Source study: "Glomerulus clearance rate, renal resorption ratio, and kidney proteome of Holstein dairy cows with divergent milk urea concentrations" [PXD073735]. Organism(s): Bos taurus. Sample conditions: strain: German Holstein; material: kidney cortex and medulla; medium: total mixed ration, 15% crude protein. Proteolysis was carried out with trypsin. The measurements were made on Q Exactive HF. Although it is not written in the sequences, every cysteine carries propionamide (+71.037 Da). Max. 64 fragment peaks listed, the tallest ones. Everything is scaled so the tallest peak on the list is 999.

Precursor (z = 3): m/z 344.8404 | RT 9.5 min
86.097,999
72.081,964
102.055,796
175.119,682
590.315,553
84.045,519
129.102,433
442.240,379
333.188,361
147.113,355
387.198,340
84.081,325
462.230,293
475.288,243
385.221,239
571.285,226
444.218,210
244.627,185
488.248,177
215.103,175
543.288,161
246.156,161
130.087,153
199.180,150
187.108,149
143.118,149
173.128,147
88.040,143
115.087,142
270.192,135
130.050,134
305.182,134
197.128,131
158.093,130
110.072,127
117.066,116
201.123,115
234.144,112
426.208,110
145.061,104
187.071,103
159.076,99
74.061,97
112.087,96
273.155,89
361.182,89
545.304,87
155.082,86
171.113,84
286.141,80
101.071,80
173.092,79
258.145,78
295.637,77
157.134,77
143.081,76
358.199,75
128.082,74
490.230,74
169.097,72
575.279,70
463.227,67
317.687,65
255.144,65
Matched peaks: E-H2O immonium at 84.045 | L/I immonium at 86.097 | D immonium at 88.040 | E immonium at 102.055 | R-NH3 immonium at 112.087 | y1-NH3 at 158.093 | y1 at 175.119 | y2 at 246.156 | b2 at 270.192 | int(LDG) at 286.141 | y3 at 333.188 | b3 at 385.221 | b4 at 442.240 | y4-H2O at 444.218 | y4 at 462.230 | a5 at 543.288 | b5 at 571.285
Possible sequences:
- RLDGEESAR (99%)
Mods: none | Monoisotopic mass: 1031.4996 Da | Precursor error: -0.2 ppm | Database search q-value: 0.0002 | Protein match: Phosphoenolpyruvate carboxykinase [GTP], mitochondrial (PCK2, F1MDS3) | Protein positions: 561-569 | Taxon: Bos taurus | Order not fixed by the main ion series: R1-L2